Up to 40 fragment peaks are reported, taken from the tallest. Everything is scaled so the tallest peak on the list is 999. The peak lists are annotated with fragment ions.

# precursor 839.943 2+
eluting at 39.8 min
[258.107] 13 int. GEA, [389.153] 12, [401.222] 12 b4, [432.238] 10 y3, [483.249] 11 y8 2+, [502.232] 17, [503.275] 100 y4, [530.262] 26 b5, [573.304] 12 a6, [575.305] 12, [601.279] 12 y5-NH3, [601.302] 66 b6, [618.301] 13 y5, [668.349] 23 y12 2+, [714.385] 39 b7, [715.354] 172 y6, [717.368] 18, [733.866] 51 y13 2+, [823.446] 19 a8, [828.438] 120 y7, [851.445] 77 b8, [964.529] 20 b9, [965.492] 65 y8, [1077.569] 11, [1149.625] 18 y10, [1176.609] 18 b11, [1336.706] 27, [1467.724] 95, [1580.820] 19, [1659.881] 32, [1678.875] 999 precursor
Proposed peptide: VIMGEALHLPDAAWR (confident)
Bonds covered: 11 of 14
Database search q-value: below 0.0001
Species: Caulobacter vibrioides

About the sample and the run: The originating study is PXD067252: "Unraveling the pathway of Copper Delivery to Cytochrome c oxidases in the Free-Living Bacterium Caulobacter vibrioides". The sample was taken from Caulobacter vibrioides NA1000. Recorded for this sample: strain: NA1000; material: whole cells. Protease: trypsin. Acquired on timsTOF Pro.